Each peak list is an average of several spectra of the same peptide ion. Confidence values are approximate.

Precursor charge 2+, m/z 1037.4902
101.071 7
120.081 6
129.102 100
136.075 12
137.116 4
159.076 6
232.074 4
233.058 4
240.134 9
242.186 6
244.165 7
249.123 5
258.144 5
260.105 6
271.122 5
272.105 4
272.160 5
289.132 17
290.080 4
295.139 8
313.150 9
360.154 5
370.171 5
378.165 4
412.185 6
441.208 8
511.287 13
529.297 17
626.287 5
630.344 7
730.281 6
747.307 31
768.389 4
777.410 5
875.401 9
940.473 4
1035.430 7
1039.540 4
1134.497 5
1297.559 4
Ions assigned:
y8 747.31
y9 875.40
y10 1035.43
y11 1134.50
y12 1297.56
b2 159.08
b3 272.16
b5 529.30
b6 630.34
b7 777.41
b8 940.47
b9 1039.54
y2-H2O 232.07
y2-NH3 233.06
y3-NH3 290.08
y8-NH3 730.28
b5-H2O 511.29
a3 244.17
int KE-H2O 240.13
int IK 242.19
int TF 249.12
int KE 258.14
int VC[Carbamidomethyl] 260.11
int C[Carbamidomethyl]K 289.13
int PSQ-H2O 295.14
int PSQ 313.15
int ETF-H2O 360.15
int PSQG 370.17
int ETF 378.17
int TFY 412.19
int PSQGA 441.21
immonium Q 101.07
immonium F 120.08
immonium Y 136.08
Top hit: TGIKETFYVC[Carbamidomethyl]KPSQGAGQC (firm)
Monoisotopic mass: 2072.9659 Da
Bonds covered: 9 of 18

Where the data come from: Sample source (organism): Escherichia coli. Fragmentation was carried out by HCD.